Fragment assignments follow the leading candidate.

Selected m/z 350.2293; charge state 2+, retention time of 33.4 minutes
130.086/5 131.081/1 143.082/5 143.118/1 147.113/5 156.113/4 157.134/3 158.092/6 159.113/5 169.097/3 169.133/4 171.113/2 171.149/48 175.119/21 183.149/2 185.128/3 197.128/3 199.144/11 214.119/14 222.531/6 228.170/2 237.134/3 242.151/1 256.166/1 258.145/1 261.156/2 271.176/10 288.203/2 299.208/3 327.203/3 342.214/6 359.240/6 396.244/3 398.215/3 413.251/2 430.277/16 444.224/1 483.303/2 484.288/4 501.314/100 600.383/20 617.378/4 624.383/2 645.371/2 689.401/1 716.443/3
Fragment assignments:
y1 +R: 175.119
y2 +L: 288.203
y3 +A: 359.240
y4 +A: 430.277
y5 +A: 501.314
y6 +V: 600.383
b2 +VV: 199.144
y1-NH3: 158.092
y2-NH3: 271.176
y3-NH3: 342.214
y4-NH3: 413.251
y5-NH3: 484.288
a2: 171.149
int(AA): 143.082
int(VA-CO): 143.118
int(AL-CO): 157.134
int(VA): 171.113
int(AL): 185.128
int(AAA): 214.119
int(VAA): 242.151
int(AAL): 256.166
int(AAAL): 327.203
Possible peptides:
- VVAAALR - 99%
Mods: none
Formula: C31H58N10O8
Calculated monoisotopic mass: 698.4439 Da
Matched intensity: 80%
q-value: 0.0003
Organism: Cajanus cajan
Residues whose order the peaks leave open: none

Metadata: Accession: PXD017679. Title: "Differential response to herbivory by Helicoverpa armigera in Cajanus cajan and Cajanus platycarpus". Sample: Cajanus cajan. The protease used was trypsin. The data come from Q Exactive HF.